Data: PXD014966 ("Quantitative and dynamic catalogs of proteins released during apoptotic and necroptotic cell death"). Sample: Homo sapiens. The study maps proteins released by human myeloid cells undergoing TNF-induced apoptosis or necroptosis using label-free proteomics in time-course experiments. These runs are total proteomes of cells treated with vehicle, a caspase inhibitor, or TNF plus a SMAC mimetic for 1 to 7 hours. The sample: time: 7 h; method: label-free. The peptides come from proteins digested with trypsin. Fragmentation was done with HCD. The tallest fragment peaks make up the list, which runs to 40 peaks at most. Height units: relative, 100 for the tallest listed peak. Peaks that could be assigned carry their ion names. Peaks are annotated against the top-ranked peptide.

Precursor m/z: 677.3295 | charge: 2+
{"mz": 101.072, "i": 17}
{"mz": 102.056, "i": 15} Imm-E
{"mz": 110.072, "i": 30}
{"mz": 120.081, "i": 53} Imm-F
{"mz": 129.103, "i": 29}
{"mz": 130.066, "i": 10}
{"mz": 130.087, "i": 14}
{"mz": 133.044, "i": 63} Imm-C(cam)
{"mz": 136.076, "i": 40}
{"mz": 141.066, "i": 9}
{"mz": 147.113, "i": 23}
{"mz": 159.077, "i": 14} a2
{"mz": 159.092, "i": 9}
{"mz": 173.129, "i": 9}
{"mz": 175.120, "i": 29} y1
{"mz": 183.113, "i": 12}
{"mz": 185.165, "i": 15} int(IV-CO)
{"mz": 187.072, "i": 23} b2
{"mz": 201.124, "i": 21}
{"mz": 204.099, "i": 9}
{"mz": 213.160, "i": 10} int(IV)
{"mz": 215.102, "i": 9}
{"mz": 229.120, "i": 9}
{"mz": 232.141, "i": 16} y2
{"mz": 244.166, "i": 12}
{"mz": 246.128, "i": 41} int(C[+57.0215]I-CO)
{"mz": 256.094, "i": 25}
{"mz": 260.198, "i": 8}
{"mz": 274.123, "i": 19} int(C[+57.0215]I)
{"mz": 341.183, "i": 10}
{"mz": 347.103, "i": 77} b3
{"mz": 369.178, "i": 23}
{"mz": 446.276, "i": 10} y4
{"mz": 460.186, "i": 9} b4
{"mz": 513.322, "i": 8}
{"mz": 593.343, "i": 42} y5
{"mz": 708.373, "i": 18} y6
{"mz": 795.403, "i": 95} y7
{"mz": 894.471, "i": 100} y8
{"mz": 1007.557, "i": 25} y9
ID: GEC[+57.0215]IVSDFTIGR
Probability correct: 99%
Runners-up: none
Calculated monoisotopic mass: 1352.6395 Da
Precursor error: +3.7 ppm
Intensity explained: 67%
Backbone bonds with an ion: 9 of 11
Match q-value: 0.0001
Source protein: Nuclear pore complex protein Nup98-Nup96 (NUP98, P52948)
Precursor neutral mass: 1352.644 Da
Residues whose order the peaks leave open: G1-E2, T9-I10